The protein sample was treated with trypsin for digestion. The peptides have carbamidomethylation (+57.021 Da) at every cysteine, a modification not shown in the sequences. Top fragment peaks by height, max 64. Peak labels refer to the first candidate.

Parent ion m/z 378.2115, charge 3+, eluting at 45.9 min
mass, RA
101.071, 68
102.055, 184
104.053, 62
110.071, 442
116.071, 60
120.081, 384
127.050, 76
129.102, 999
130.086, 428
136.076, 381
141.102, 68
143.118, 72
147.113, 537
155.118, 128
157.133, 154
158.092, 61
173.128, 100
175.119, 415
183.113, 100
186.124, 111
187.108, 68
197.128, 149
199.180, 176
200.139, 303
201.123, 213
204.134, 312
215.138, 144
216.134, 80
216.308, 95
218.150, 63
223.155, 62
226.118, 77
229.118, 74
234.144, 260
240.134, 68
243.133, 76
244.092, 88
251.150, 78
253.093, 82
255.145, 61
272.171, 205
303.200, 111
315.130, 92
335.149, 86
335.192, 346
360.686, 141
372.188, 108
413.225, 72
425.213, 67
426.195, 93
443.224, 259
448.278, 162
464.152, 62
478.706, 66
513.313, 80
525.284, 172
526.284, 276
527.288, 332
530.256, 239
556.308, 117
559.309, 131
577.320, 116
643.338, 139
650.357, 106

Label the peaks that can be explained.
147.113 is y1 +K, 234.144 is y2 +S, 335.192 is y3 +T, 448.278 is y4 +I, 577.320 is y5 +E, 372.188 is b3 +KNE, 443.224 is b4 +A, 556.308 is b5 +L, 129.102 is y1-H2O, 130.086 is y1-NH3, 216.134 is y2-H2O, 559.309 is y5-H2O, 226.118 is b2-NH3, 425.213 is b4-H2O, 426.195 is b4-NH3, 315.130 is int NEA, 102.055 is imm(E)

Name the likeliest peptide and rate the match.
KNEALEITSK 0.99

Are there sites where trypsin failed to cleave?
1 found, after K1.

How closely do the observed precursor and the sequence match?
The deviation from the calculated m/z of 378.2118 is -0.8 ppm.

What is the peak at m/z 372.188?
m/z 372.188 represents b3, namely the first 3 residues (KNE), charge 1+.

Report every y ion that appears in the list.
y1, y2, y3, y4 and y5.